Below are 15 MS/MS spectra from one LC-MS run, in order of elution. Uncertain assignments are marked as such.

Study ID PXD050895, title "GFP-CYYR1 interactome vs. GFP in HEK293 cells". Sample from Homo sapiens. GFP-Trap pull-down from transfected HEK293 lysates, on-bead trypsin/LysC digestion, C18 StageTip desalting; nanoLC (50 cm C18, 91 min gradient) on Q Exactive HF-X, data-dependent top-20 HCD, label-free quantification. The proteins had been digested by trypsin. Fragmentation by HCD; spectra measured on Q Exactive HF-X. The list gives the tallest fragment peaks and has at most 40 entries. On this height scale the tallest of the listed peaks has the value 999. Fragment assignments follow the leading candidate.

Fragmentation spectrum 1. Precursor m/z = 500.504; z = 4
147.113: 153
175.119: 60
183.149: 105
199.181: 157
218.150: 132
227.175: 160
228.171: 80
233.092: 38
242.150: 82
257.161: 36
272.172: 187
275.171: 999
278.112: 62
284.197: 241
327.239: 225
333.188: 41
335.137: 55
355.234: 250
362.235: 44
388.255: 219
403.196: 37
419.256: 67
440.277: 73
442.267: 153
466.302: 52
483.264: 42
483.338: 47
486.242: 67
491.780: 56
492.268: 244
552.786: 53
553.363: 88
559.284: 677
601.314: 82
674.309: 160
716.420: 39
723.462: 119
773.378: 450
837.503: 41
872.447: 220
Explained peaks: 175.119 is y1 +R, 552.786 is y10^2, 601.314 is y11^2 +P, 486.242 is b4
Ranked matches: {"SRQNPQSPPQDSSVTSKR": "60%"}

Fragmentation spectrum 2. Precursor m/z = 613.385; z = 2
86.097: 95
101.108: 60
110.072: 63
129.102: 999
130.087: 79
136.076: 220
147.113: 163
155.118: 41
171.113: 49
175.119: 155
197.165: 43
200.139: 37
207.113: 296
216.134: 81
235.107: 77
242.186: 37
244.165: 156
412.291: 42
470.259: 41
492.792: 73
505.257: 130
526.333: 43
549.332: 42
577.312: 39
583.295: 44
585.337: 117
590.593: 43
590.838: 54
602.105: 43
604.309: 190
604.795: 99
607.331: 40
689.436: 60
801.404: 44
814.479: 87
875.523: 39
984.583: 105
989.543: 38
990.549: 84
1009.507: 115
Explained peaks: 147.113 is y1 +K, 585.337 is y5, 814.479 is y7 +TK, 984.583 is y9 +AV, 492.792 is y9^2, 549.332 is y10^2 +L, 242.186 is b2 +KL, 412.291 is b4 +AV, 129.102 is y1-H2O, 130.087 is y1-NH3, 101.108 is a1, 86.097 is imm. L/I
Ranked matches: {"KLAVTKPNNIK": "99%"}
Molecular formula: C55H100N16O15; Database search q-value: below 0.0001; Organism: Homo sapiens; Residues the ladder does not order: A3-V4, T5-K6, P7-I10

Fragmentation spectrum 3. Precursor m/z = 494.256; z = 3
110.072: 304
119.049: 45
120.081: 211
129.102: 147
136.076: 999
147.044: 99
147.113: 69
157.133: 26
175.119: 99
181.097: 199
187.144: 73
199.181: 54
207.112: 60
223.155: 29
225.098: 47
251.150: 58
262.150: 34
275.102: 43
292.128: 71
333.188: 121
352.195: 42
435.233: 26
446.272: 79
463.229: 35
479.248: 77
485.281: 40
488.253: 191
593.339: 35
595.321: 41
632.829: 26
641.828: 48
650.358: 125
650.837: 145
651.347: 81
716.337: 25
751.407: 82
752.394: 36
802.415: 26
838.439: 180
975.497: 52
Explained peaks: 175.119 is y1 +R, 262.150 is y2 +S, 333.188 is y3 +A, 446.272 is y4 +L, 593.339 is y5 +F, 650.358 is y6 +G, 751.407 is y7 +T, 838.439 is y8 +S, 975.497 is y9 +H, 488.253 is y9^2, 595.321 is y11^2 +TI, 292.128 is b2 +YQ, 479.248 is y9-H2O^2, 650.837 is y12-NH3^2, 275.102 is b2-NH3, 223.155 is internal-IH-CO, 225.098 is internal-HS, 251.150 is internal-IH, 352.195 is internal-TIH, 110.072 is imm. H, 120.081 is imm. F, 136.076 is imm. Y
Ranked matches: {"YQTIHSTGFLASR": "99%"}
Molecular formula: C66H101N19O20; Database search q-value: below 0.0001; Organism: Homo sapiens; Residues the ladder does not order: Y1-Q2, T3-I4

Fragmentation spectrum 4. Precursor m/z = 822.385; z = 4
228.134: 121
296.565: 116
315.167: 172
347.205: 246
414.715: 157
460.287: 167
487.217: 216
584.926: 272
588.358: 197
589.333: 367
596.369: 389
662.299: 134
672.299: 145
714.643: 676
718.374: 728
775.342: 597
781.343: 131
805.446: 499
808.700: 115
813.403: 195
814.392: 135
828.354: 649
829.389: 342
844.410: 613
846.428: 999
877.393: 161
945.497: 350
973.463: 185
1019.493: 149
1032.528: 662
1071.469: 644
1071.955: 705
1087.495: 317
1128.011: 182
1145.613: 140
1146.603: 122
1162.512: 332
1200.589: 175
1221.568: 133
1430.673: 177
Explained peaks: 347.205 is y3 +TAR, 460.287 is y4 +I, 589.333 is y5 +E, 718.374 is y6 +E, 846.428 is y7 +Q, 945.497 is y8 +V, 1032.528 is y9 +S, 1145.613 is y10 +I, 828.354 is b14^2, 584.926 is b15^3 +P, 1071.469 is b18^2 +PYE, 714.643 is b18^3, 1128.011 is b19^2 +I, 781.343 is b20^3 +S, 829.389 is y7-NH3, 414.715 is y7-H2O^2, 1162.512 is b20-H2O^2, 228.134 is internal-VQ, 315.167 is internal-SVQ, 487.217 is internal-EPPY
Ranked matches: {"SFDHSGKDTEREHEPPYEISVQEEITAR": "90%"}
Molecular formula: C140H212N40O52; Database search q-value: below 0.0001; Organism: Homo sapiens; Residues the ladder does not order: S1-E14, P16-E18, T26-R28

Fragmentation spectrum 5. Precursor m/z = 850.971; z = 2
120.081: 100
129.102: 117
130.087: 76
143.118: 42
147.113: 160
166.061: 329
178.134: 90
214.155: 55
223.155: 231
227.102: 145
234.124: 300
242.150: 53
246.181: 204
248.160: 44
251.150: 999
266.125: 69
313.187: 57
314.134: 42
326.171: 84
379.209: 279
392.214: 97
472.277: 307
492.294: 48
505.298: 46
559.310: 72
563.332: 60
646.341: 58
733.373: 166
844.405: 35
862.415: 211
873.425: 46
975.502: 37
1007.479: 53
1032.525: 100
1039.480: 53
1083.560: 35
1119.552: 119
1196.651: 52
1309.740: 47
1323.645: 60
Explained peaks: 147.113 is y1 +K, 248.160 is y2 +T, 392.214 is y4 +GS, 505.298 is y5 +I, 873.425 is b8, 1083.560 is b10 +PL, 1196.651 is b11 +L, 1309.740 is b12 +I, 129.102 is y1-H2O, 130.087 is y1-NH3
Ranked matches: {"ALCATRQEPLLIGSTK": "90%"}
Molecular formula: C73H129N21O23S; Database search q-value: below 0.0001; Organism: Homo sapiens; Residues the ladder does not order: A1-E8, P9-L10, G13-S14

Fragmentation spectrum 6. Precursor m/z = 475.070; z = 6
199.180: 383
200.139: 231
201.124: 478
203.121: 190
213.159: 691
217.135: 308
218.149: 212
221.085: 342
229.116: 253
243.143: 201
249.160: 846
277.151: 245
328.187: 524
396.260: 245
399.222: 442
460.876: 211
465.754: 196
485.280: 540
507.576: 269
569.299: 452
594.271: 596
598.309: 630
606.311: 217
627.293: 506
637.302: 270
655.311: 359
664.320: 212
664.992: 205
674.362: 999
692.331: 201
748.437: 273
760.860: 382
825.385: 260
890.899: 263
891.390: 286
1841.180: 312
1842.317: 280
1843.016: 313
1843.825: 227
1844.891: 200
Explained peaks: 218.149 is y2 +AK, 569.299 is y10^2, 692.331 is y12^2 +MD, 760.860 is y13^2 +H, 507.576 is y13^3, 825.385 is y14^2 +E, 890.899 is y15^2 +M, 594.271 is y15^3, 627.293 is y16^3 +V, 664.992 is y17^3 +L, 213.159 is b2 +VL, 328.187 is b3 +D, 399.222 is b4 +A, 200.139 is y2-H2O, 201.124 is y2-NH3
Ranked matches: {"VLDAPGGGSVLVMEHMDMRHLSSHAAK": "90%"}
Molecular formula: C120H197N37O37S3; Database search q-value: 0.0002; Organism: Homo sapiens; Residues the ladder does not order: V1-L2, P5-V10, M16-D17, M18-A25, A26-K27

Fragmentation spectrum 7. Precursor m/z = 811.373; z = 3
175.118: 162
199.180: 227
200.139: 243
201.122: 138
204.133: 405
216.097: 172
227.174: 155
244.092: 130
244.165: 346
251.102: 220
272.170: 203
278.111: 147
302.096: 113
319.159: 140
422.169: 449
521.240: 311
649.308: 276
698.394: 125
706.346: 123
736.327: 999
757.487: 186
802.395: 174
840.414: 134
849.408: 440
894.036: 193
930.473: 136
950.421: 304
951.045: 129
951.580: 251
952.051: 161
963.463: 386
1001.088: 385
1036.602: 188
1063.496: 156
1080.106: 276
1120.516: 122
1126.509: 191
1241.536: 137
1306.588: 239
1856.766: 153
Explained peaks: 204.133 is y2 +GK, 319.159 is y3 +D, 422.169 is y4 +C, 521.240 is y5 +V, 649.308 is y6 +Q, 736.327 is y7 +S, 849.408 is y8 +L, 963.463 is y9 +N, 1126.509 is y10 +Y, 1241.536 is y11 +D, 200.139 is b2 +AK, 706.346 is b8, 950.421 is b10 +ED, 1063.496 is b11 +L, 1120.516 is b12 +G, 1306.588 is b14 +AD, 201.122 is internal-LS, 216.097 is internal-SQ, 244.092 is internal-GAD, 278.111 is internal-YN, 302.096 is internal-GED
Ranked matches: {"AKTGGAYGEDLGADYNLSQVCDGK": "99%"}
Molecular formula: C102H158N28O39S; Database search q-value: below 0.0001; Organism: Homo sapiens; Residues the ladder does not order: A1-K2, T3-G8, E9-D10, G23-K24

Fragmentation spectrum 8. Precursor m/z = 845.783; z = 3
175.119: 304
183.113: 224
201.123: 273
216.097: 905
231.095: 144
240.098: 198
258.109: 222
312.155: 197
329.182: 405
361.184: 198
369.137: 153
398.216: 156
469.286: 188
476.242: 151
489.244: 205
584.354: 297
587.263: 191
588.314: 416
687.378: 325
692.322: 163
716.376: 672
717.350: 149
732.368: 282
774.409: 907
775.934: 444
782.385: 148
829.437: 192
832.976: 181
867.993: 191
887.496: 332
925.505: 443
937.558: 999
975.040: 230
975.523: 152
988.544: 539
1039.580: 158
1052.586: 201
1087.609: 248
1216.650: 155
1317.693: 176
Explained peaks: 175.119 is y1 +R, 584.354 is y5, 937.558 is y8 +PKQ, 469.286 is y8^2, 1052.586 is y9 +D, 775.934 is y14^2, 867.993 is y16^2 +AI, 925.505 is y17^2 +D, 975.040 is y18^2 +V, 1039.580 is y19^2 +E, 201.123 is b2 +VT, 587.263 is b5 +EQE, 183.113 is b2-H2O, 312.155 is b3-H2O
Ranked matches: {"VTEQEVDAIGQTLVDPKQPLQAR": "90%"}
Molecular formula: C109H183N31O38; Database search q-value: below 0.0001; Organism: Homo sapiens; Residues the ladder does not order: V1-T2, E3-Q4, A8-I9, G10-V14, P16-Q18, P19-A22

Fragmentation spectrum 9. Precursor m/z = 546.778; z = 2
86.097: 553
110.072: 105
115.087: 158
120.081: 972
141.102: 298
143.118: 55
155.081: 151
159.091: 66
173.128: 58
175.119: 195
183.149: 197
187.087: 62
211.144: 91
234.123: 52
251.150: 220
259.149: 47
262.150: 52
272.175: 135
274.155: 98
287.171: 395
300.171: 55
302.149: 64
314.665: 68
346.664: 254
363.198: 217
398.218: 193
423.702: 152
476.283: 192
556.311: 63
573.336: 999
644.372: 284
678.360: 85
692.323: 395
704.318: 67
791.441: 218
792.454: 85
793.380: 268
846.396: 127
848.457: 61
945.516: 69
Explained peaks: 175.119 is y1 +R, 678.360 is y5, 793.380 is y6 +D, 300.171 is b2 +LW, 272.175 is a2, 86.097 is imm. L/I, 120.081 is imm. F, 159.091 is imm. W
Ranked matches: {"LWDFIENR": "90%"}
Molecular formula: C51H73N13O14; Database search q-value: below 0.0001; Organism: Homo sapiens; Residues the ladder does not order: L1-W2, F4-N7

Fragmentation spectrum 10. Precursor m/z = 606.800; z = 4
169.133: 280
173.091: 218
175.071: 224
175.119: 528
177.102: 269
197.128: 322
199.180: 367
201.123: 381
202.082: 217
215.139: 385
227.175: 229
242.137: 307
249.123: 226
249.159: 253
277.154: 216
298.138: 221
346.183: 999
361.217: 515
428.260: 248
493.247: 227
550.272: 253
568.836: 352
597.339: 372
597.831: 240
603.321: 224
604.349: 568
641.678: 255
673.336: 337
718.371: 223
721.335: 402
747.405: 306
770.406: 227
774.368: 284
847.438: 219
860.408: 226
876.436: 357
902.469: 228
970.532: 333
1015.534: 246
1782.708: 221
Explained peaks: 673.336 is y11^2, 774.368 is y13^2 +DS, 860.408 is y15^2 +TA, 770.406 is y20^3, 298.138 is b3-H2O, 175.071 is a2
Ranked matches: {"DSIIYLTADSPNVMTTFRHDK": "60%"}

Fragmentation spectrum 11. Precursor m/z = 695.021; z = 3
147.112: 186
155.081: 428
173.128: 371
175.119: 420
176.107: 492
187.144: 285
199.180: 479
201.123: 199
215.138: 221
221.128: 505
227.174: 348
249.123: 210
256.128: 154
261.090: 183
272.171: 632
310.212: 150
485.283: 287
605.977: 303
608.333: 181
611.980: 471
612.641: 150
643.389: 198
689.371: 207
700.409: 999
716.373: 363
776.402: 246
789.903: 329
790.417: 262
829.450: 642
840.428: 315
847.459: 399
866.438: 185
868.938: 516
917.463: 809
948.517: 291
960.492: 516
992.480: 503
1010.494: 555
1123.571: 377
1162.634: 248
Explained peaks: 175.119 is y1 +R, 643.389 is y6, 700.409 is y7 +G, 829.450 is y8 +E, 960.492 is y9 +M, 716.373 is y14^2, 866.438 is b8, 1010.494 is b10 +GS, 1123.571 is b11 +I, 992.480 is b10-H2O
Ranked matches: {"[Acetyl]-AGPRVEVDGSIMEGGGQILR": "90%"}
Molecular formula: C87H147N27O30S; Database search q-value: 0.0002; Organism: Homo sapiens; Residues the ladder does not order: A1-E6, V7-D8, G9-S10, G15-L19

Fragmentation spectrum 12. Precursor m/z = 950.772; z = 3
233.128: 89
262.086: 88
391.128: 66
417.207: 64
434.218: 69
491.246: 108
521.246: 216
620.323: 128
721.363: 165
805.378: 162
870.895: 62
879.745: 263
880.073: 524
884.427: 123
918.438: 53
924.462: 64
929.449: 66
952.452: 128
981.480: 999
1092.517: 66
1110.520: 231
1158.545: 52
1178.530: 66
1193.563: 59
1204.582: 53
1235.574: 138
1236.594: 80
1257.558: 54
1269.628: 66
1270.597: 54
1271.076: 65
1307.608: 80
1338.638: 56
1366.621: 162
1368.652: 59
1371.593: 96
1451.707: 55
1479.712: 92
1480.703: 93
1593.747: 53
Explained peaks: 434.218 is y4, 521.246 is y5 +S, 620.323 is y6 +V, 721.363 is y7 +T, 884.427 is y8 +Y, 981.480 is y9 +P, 491.246 is y9^2, 1110.520 is y10 +E, 1257.558 is y11 +M[Oxidation], 1371.593 is y12 +N, 805.378 is b6, 952.452 is b7 +F, 1235.574 is b9 +PW, 1366.621 is b10 +M, 1479.712 is b11 +L, 1593.747 is b12 +N, 870.895 is b13^2 +M[Oxidation], 1092.517 is y10-H2O, 1193.563 is y11-CH4SO, 1307.608 is y12-CH4SO, 924.462 is a7, 1451.707 is a11, 262.086 is internal-NM[Oxidation], 391.128 is internal-NM[Oxidation]E, 1480.703 is b11 isotope
Ranked matches: {"YDEQIRFPWMLNM[Oxidation]EPYTVSGMAR": "99%"}
Molecular formula: C127H188N32O37S3; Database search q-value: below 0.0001; Organism: Homo sapiens; Residues the ladder does not order: Y1-R6, P8-W9, G20-R23

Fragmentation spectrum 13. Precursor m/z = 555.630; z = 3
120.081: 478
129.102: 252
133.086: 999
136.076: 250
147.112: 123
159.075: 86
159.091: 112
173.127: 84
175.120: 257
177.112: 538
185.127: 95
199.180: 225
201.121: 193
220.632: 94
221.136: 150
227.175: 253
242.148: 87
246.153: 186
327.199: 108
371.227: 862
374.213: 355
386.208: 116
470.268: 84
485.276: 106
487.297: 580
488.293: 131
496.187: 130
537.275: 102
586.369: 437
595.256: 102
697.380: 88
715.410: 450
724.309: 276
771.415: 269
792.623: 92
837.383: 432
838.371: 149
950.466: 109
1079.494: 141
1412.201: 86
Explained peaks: 175.120 is y1 +R, 246.153 is y2 +A, 374.213 is y3 +Q, 487.297 is y4 +L, 586.369 is y5 +V, 715.410 is y6 +E, 496.187 is b4, 595.256 is b5 +V, 724.309 is b6 +E, 837.383 is b7 +L, 950.466 is b8 +L, 470.268 is y4-NH3, 159.091 is imm. W
Ranked matches: {"DWGHVELLEVLQAR": "99%"}
Molecular formula: C75H117N21O22; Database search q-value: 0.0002; Organism: Homo sapiens; Residues the ladder does not order: D1-H4

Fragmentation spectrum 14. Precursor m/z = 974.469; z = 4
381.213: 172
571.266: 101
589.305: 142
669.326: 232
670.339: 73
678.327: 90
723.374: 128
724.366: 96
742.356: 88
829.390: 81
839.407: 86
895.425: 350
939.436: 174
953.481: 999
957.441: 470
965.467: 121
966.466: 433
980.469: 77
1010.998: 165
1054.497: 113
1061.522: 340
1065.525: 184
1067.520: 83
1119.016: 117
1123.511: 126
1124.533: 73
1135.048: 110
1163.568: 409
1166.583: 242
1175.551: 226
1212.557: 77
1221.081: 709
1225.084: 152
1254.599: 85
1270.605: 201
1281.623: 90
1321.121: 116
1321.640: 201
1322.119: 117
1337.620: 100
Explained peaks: 589.305 is y5, 953.481 is y17^2, 1010.998 is y18^2 +D, 1061.522 is y19^2 +T, 1135.048 is y20^2 +F, 1163.568 is y21^2 +G, 1221.081 is y22^2 +D, 1270.605 is y23^2 +V, 1321.121 is y24^2 +T, 742.356 is b7, 829.390 is b8 +S, 957.441 is b9 +Q, 1054.497 is b10 +P, 571.266 is b11^2 +S, 1254.599 is b12 +L, 678.327 is b13^2 +T, 1212.557 is y22-NH3^2, 939.436 is b9-H2O, 1123.511 is b11-H2O, 669.326 is b13-H2O^2, 1322.119 is b25-NH3^2
Ranked matches: {"VGETFHASQPSLTVDGFTDPSNSERFCLGLLSNVNR": "90%"}
Molecular formula: C168H260N48O57S; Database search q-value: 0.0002; Organism: Homo sapiens; Residues the ladder does not order: V1-A7, P20-L31, S32-R36

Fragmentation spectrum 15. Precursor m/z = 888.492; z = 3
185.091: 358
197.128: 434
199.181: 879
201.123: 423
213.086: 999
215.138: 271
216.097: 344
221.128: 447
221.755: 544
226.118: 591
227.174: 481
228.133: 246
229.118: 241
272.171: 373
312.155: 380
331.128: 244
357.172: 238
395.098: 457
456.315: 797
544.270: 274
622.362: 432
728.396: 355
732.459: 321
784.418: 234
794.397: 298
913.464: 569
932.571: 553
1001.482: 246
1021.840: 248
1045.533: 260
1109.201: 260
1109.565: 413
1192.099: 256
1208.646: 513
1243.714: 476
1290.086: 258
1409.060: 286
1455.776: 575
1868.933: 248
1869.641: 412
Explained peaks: 456.315 is y4, 732.459 is y6 +YL, 932.571 is y8 +SI, 1243.714 is y11 +PDV, 622.362 is y11^2, 1455.776 is y13 +PD, 728.396 is y13^2, 784.418 is b6, 913.464 is b7 +E, 1109.565 is b9 +PV, 1208.646 is b10 +V, 272.171 is a2, 357.172 is internal-DLQ
Ranked matches: {"LWKDLQEPVVPDPDVSIYLPVLK": "90%"}
Molecular formula: C127H199N27O35; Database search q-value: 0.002; Organism: Homo sapiens; Residues the ladder does not order: L1-Q6, P8-V9, P11-D12, P13-V15, S16-I17, Y18-L19, P20-K23